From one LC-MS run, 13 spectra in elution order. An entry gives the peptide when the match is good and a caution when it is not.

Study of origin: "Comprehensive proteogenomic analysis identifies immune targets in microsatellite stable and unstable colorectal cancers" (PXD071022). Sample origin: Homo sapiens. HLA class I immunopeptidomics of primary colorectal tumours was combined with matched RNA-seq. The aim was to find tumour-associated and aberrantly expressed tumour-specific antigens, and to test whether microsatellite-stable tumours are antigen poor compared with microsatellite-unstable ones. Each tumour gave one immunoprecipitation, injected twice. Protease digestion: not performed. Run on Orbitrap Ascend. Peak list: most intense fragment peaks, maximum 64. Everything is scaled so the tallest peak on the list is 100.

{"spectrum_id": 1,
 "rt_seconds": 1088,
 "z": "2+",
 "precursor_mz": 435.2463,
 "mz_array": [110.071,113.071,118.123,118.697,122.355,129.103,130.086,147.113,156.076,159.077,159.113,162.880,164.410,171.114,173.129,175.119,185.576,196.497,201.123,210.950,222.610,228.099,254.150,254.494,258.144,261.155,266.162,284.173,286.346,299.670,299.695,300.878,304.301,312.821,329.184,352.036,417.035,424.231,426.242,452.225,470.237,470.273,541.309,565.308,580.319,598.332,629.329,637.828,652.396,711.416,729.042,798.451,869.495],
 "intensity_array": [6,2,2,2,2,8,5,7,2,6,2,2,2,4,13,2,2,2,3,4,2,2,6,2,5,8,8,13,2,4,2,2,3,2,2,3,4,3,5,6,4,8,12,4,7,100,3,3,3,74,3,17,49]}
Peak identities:
147.113,y(1)
284.173,y(2)
470.273,y(4)
541.309,y(5)
598.332,y(6)
299.670,y(6)^2
711.416,y(7)
798.451,y(8)
159.077,b(2)
329.184,b(4)
129.103,y(1)-H2O
130.086,y(1)-NH3
266.162,y(2)-H2O
580.319,y(6)-H2O
254.150,b(3)-H2O
426.242,precursor-H2O^2
171.114,internal-LG
173.129,internal-SL-CO
201.123,internal-SL
258.144,internal-SLG
110.071,immonium H
Ranking:
#1 ASLGASVHK: 99%
Calculated mass: 868.4767 Da | Explained intensity: 70% | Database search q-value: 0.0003 | Protein: Adenylosuccinate lyase (ADSL, P30566) | Observed mass: 868.478 Da | Order not fixed by the main ion series: S6-V7

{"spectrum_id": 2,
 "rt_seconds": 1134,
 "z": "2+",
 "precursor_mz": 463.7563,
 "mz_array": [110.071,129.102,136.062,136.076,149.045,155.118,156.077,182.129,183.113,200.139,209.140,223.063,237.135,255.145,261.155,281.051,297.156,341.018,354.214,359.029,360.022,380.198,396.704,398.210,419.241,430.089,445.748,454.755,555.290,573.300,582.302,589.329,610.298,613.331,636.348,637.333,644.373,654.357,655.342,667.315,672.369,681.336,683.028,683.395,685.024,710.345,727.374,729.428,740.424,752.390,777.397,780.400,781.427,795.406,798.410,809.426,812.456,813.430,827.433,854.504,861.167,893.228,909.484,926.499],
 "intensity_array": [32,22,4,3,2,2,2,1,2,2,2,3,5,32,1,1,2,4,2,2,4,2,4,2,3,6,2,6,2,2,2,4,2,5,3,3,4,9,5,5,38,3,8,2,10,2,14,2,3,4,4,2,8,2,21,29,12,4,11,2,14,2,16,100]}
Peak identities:
255.145,y(2)
354.214,y(3)
613.331,y(6)
727.374,y(7)
798.410,y(8)
200.139,b(2)
573.300,b(6)
672.369,b(7)
809.426,b(8)
237.135,y(2)-H2O
710.345,y(7)-NH3
780.400,y(8)-H2O
182.129,b(2)-H2O
183.113,b(2)-NH3
297.156,b(3)-NH3
555.290,b(6)-H2O
654.357,b(7)-H2O
655.342,b(7)-NH3
396.704,b(8)-NH3^2
644.373,a(7)
781.427,a(8)
454.755,precursor-H2O^2
110.071,immonium H
Ranking:
#1 KANGTTVHV: 99%
Calculated mass: 925.4981 Da | Explained intensity: 44% | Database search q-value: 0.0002 | Observed mass: 925.498 Da | Order not fixed by the main ion series: G4-T6

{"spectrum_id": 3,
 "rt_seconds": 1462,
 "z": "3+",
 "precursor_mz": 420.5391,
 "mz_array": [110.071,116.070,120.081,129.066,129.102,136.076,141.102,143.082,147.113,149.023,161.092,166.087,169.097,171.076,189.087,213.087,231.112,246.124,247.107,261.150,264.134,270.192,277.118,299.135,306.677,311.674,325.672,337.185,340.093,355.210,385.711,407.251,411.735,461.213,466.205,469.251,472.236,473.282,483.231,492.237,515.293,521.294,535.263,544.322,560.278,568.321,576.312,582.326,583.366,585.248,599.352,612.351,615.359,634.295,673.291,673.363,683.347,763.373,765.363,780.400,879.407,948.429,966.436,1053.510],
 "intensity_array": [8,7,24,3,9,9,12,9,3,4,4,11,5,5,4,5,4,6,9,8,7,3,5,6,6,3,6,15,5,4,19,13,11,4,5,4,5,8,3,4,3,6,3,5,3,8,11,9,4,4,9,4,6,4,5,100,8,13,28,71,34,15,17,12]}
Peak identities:
147.113,y(1)
355.210,y(3)
469.251,y(4)
568.321,y(5)
683.347,y(6)
780.400,y(7)
472.236,y(8)^2
189.087,b(2)
129.102,y(1)-H2O
763.373,y(7)-NH3
1053.510,y(9)-H2O
171.076,b(2)-H2O
299.135,b(3)-H2O
161.092,a(2)
466.205,internal-DVNH
634.295,internal-PDVNHA
110.071,immonium H
136.076,immonium Y
Ranking:
#1 STQYPDVNHAK: 99%
Calculated mass: 1258.5942 Da | Explained intensity: 27% | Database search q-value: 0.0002 | Protein: Malate dehydrogenase, cytoplasmic (MDH1, P40925) | Observed mass: 1258.595 Da | Order not fixed by the main ion series: S1-T2, H9-A10
Apparently also in the isolation window: RIHNEDNSQF, 3+, precursor 420.53. Ions: y(1) 166.087, b(2) 270.192, b(3) 407.251, b(4) 521.294, b(6) 765.363, b(7) 879.407, b(8) 966.436

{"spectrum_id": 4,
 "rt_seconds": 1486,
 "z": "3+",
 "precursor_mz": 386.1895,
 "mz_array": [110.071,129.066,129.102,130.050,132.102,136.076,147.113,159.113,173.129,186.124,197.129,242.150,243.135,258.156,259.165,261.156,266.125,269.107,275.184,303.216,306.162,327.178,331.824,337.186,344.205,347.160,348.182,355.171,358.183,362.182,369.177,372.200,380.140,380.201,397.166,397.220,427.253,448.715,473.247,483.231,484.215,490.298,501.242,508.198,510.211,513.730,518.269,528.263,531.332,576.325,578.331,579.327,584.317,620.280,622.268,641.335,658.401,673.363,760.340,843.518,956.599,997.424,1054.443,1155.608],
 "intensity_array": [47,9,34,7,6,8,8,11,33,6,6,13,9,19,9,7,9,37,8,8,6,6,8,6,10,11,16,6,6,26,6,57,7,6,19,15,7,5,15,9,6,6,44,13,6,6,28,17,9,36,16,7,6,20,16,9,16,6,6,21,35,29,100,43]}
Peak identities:
132.102,y(1)
397.220,y(3)
528.263,y(4)
258.156,b(2)
372.200,b(3)
501.242,b(4)
760.340,b(6)
242.150,y(2)-H2O
243.135,y(2)-NH3
355.171,b(3)-NH3
483.231,b(4)-H2O
484.215,b(4)-NH3
344.205,a(3)
473.247,a(4)
397.166,internal-QMH
110.071,immonium H
Ranking:
#1 RTNEQMHQL: 99%
Calculated mass: 1155.5455 Da | Explained intensity: 29% | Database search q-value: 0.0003 | Protein: Annexin A6 (ANXA6, P08133) | Observed mass: 1155.547 Da | Order not fixed by the main ion series: R1-T2, H7-Q8

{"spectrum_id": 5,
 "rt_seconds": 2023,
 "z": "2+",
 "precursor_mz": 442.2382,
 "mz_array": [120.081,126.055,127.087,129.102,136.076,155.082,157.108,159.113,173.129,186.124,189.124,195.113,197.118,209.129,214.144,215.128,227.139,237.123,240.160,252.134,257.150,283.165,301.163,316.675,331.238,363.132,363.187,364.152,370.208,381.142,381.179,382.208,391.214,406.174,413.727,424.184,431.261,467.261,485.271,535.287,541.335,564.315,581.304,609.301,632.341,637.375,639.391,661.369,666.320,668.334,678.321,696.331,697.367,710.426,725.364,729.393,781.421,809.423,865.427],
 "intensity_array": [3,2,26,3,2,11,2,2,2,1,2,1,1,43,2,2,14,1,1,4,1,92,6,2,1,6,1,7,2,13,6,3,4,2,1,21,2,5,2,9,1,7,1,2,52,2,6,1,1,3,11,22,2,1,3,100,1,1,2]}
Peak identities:
535.287,y(5)
632.341,y(6)
316.675,y(6)^2
729.393,y(7)
413.727,y(8)^2
155.082,b(2)
252.134,b(3)
809.423,y(8)-NH3
127.087,a(2)
370.208,internal-PSGK
467.261,internal-PPSGK
564.315,internal-PPPSGK
120.081,immonium F
Ranking:
#1 GPPPPSGKF: 55%
#2 GPPPPGFKS: 40%
More than one peptide fits the precursor and some of the fragments.
Observed mass: 882.462 Da

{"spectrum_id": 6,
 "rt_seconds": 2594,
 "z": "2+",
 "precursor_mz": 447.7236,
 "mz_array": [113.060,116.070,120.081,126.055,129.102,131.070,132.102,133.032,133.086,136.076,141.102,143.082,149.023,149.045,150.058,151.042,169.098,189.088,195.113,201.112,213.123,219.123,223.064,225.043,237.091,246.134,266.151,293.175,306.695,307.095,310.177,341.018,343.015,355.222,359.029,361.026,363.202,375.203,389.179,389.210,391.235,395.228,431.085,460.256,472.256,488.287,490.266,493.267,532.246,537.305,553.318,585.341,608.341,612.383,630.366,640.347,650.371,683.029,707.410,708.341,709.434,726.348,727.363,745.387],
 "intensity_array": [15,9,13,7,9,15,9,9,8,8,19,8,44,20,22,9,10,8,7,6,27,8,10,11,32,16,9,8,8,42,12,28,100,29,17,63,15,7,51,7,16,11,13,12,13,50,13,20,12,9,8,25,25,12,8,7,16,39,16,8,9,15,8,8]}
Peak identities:
150.058,y(1)
237.091,y(2)
532.246,y(5)
726.348,y(7)
169.098,b(2)
266.151,b(3)
363.202,b(4)
460.256,b(5)
745.387,b(8)
708.341,y(7)-H2O
640.347,b(7)-H2O
141.102,a(2)
Ranking:
#1 APPPPPTSM: 98%
Calculated mass: 893.4317 Da | Explained intensity: 15% | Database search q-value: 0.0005 | Protein: Protein transport protein Sec16A (SEC16A, O15027) | Observed mass: 893.433 Da | Order not fixed by the main ion series: A1-P2, P6-T7

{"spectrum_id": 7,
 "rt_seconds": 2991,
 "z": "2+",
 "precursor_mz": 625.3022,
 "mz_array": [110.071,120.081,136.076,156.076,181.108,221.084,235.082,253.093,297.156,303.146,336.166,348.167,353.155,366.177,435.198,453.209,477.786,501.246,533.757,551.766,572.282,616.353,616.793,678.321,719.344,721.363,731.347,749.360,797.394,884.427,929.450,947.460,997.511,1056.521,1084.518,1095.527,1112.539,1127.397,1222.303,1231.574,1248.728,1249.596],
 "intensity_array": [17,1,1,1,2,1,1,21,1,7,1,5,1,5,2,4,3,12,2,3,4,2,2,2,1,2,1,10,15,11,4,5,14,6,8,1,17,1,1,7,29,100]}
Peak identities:
303.146,y(2)
501.246,y(4)
572.282,y(5)
797.394,y(7)
884.427,y(8)
997.511,y(9)
1112.539,y(10)
253.093,b(2)
366.177,b(3)
453.209,b(4)
678.321,b(6)
749.360,b(7)
947.460,b(9)
1084.518,b(10)
235.082,b(2)-H2O
348.167,b(3)-H2O
435.198,b(4)-H2O
731.347,b(7)-H2O
929.450,b(9)-H2O
533.757,b(10)-H2O^2
721.363,a(7)
1056.521,a(10)
616.793,precursor-NH3^2
1249.596,precursor
297.156,internal-PQA
336.166,internal-PTH
110.071,immonium H
120.081,immonium F
Ranking:
#1 HDISPQAPTHF: 99%
Calculated mass: 1248.5887 Da | Explained intensity: 84% | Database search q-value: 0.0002 | Protein: Adenosine 5'-monophosphoramidase HINT1 (HINT1, P49773) | Observed mass: 1248.590 Da | Order not fixed by the main ion series: P5-Q6, P8-T9

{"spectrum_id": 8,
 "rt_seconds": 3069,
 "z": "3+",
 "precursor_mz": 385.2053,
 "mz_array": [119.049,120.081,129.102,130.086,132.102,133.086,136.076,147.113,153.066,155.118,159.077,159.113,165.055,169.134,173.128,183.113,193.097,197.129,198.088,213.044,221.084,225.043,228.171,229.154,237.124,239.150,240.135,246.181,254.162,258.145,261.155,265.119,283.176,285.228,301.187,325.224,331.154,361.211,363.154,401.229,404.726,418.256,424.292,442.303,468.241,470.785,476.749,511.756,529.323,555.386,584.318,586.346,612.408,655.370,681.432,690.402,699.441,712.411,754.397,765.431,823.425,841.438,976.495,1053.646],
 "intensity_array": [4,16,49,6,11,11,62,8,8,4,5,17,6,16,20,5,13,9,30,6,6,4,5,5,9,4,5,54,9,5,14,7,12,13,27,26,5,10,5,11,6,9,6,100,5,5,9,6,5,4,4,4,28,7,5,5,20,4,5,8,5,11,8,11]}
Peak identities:
132.102,y(1)
254.162,b(2)
401.229,b(3)
529.323,b(4)
586.346,b(5)
468.241,b(8)^2
511.756,b(9)^2
258.145,y(3)-H2O
120.081,immonium F
136.076,immonium Y
Ranking:
#1 RPFKGYEGSL: 99%
Calculated mass: 1152.5928 Da | Explained intensity: 16% | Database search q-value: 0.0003 | Observed mass: 1152.594 Da | Order not fixed by the main ion series: R1-P2, Y6-G8

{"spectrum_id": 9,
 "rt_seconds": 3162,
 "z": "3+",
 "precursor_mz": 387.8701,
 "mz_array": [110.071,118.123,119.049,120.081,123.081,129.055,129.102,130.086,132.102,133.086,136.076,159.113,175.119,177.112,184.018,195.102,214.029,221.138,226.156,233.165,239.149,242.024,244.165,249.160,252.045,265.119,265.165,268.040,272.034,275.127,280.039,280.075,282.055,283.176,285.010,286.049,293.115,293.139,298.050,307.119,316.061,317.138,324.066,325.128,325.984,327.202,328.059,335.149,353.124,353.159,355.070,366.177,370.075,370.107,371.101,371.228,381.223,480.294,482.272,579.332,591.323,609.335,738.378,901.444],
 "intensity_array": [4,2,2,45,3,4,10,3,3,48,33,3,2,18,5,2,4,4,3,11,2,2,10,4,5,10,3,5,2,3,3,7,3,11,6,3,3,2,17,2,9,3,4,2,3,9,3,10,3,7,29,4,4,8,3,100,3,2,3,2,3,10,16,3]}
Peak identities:
244.165,y(2)
381.223,y(3)
480.294,y(4)
609.335,y(5)
738.378,y(6)
901.444,y(7)
129.102,y(1)-H2O
130.086,y(1)-NH3
226.156,y(2)-H2O
591.323,y(5)-H2O
233.165,a(2)
366.177,internal-EVH
110.071,immonium H
120.081,immonium F
136.076,immonium Y
Ranking:
#1 FLYEEVHPK: 99%
Calculated mass: 1160.5866 Da | Explained intensity: 29% | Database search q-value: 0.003 | Protein: Twinfilin-1 (TWF1, Q12792) | Observed mass: 1160.588 Da | Order not fixed by the main ion series: F1-L2, P8-K9

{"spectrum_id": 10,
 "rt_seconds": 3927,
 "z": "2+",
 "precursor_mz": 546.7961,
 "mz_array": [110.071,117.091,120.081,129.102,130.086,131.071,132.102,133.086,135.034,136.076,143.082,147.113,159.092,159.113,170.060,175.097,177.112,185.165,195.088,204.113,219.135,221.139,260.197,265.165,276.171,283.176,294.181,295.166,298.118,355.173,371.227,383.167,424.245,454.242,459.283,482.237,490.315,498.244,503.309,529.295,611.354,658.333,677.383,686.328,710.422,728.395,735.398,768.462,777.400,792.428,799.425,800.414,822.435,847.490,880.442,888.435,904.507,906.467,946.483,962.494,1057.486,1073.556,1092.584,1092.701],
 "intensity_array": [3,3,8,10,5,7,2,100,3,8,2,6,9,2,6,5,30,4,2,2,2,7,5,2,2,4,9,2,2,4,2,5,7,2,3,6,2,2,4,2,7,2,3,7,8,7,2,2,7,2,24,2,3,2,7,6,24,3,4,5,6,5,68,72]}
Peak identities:
147.113,y(1)
294.181,y(2)
611.354,y(5)
710.422,y(6)
847.490,y(7)
424.245,y(7)^2
904.507,y(8)
383.167,b(4)
482.237,b(5)
686.328,b(7)
946.483,b(9)
129.102,y(1)-H2O
130.086,y(1)-NH3
276.171,y(2)-H2O
355.173,a(4)
454.242,a(5)
658.333,a(7)
1092.584,precursor
110.071,immonium H
120.081,immonium F
Ranking:
#1 STGHVGFIFK: 99%
Calculated mass: 1091.5764 Da | Explained intensity: 33% | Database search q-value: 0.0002 | Protein: Syntenin-1 (SDCBP, O00560) | Observed mass: 1091.578 Da | Order not fixed by the main ion series: S1-T2, G6-F7

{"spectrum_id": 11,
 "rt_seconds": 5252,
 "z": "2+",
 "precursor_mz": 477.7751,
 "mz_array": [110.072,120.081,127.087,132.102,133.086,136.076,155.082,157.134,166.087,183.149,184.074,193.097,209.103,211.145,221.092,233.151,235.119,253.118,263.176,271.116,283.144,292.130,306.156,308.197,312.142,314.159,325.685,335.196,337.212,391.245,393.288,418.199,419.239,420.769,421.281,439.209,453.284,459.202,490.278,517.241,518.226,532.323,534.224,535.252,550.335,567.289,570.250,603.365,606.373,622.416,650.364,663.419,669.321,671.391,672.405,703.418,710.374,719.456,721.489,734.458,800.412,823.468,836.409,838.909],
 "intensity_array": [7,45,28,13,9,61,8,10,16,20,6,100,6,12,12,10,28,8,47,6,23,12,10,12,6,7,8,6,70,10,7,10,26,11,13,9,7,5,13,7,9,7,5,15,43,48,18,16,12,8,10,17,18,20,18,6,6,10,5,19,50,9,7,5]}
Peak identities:
132.102,y(1)
453.284,y(4)
550.335,y(5)
663.419,y(6)
734.458,y(7)
221.092,b(2)
292.130,b(3)
193.097,a(2)
306.156,internal-PHA
419.239,internal-ALPH
110.072,immonium H
136.076,immonium Y
Ranking:
#1 GYALPHAIL: 99%
Calculated mass: 953.5335 Da | Explained intensity: 29% | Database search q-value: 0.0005 | Observed mass: 953.536 Da | Order not fixed by the main ion series: G1-Y2, H6-I8
Apparently also in the isolation window: LPPIPANSF, 2+, precursor 478.27. Ions: y(1) 166.087, b(2) 211.145, y(2) 253.118, b(3) 308.197, b(4) 421.281, y(5) 535.252, b(7) 703.418

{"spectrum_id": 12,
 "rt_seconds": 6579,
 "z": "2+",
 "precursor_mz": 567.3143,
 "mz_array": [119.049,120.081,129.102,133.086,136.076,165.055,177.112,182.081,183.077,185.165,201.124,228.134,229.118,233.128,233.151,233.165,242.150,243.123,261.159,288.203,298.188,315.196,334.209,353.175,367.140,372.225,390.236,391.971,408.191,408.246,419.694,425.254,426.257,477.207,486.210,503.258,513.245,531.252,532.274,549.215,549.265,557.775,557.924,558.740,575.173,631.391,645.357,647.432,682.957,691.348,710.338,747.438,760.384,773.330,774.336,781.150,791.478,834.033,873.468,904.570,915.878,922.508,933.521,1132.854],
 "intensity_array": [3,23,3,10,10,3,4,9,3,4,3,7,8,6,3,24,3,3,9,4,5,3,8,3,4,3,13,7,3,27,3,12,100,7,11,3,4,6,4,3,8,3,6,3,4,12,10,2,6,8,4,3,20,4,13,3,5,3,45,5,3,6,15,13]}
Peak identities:
288.203,y(2)
532.274,y(4)
645.357,y(5)
760.384,y(6)
873.468,y(7)
261.159,b(2)
233.165,a(2)
120.081,immonium F
Ranking:
#1 FLLDIEDRI: 95%
Calculated mass: 1132.6128 Da | Explained intensity: 24% | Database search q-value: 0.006 | Protein: Bromodomain adjacent to zinc finger domain protein 1A (BAZ1A, Q9NRL2) | Observed mass: 1132.614 Da | Order not fixed by the main ion series: F1-L2, E6-D7, R8-I9

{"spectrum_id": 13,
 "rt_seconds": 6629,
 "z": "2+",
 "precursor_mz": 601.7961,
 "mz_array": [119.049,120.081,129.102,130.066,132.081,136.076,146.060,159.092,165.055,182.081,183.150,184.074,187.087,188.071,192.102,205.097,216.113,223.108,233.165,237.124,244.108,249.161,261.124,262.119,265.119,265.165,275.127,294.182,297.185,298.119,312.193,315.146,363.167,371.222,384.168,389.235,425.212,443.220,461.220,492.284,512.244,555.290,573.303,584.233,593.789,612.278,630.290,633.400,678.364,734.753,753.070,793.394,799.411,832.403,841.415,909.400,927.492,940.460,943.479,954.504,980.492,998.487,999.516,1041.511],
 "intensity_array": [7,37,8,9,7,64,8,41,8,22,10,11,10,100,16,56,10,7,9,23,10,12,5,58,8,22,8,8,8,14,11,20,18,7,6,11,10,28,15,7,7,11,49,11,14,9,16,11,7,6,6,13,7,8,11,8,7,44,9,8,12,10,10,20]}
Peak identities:
205.097,y(1)
262.119,y(2)
363.167,y(3)
573.303,y(5)
315.146,b(2)
630.290,b(5)
998.487,b(9)
187.087,y(1)-H2O
244.108,y(2)-H2O
555.290,y(5)-H2O
298.119,b(2)-NH3
384.168,b(3)-H2O
612.278,b(5)-H2O
980.492,b(9)-H2O
294.182,internal-PLT-H2O
312.193,internal-PLT
159.092,immonium W
Ranking:
#1 WQSVEPLTGW: 99%
Calculated mass: 1201.5768 Da | Explained intensity: 34% | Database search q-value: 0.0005 | Protein: Thioredoxin-related transmembrane protein 4 (TMX4, Q9H1E5) | Observed mass: 1201.578 Da | Order not fixed by the main ion series: W1-Q2, S3-E5, P6-L7
Apparently also in the isolation window: YTFDWTMLK, 2+, precursor 602.79. Ions: b(2) 265.119, y(4) 492.284, y(5) 678.364, y(6) 793.394, y(7) 940.460, y(8) 1041.511